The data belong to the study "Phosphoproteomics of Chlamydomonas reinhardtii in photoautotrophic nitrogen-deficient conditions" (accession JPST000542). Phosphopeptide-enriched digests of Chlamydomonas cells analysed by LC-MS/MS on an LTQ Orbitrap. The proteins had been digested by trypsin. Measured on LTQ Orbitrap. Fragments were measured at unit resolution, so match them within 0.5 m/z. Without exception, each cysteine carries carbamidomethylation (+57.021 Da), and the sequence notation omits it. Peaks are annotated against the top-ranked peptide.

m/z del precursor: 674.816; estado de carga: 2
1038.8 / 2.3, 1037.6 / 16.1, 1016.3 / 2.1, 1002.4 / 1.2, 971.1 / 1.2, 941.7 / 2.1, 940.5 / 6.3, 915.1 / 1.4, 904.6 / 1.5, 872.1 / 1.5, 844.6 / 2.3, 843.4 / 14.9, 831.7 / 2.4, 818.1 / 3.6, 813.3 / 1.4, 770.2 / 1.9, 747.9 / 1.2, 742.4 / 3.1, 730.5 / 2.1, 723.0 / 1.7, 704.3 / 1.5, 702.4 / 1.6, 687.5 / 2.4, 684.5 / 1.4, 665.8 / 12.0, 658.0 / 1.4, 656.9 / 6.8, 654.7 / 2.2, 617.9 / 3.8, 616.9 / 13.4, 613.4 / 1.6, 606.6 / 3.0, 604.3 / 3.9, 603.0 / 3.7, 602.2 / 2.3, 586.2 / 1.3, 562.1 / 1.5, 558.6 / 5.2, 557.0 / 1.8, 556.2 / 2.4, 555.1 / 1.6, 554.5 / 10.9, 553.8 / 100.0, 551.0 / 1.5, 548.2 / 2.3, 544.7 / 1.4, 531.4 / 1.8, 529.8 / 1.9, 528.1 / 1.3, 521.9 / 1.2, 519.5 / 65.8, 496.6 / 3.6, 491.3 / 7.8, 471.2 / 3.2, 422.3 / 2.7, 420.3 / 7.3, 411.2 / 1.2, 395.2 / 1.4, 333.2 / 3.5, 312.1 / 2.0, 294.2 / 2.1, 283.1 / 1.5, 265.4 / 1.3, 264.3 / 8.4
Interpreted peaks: 420.3 (b4), 519.5 (y5), 665.8 (precursor-H2O++), 687.5 (y7), 742.4 (b9-NH3)
Suggested sequence: M[Oxidation]GKSGGGAPAEGASR, 0.95
Chemical formula: C52H89N19O21S
Intensity explained: 24%
Stretches of unproven order: M1-S4, G5-A8, P9-A10, E11-R15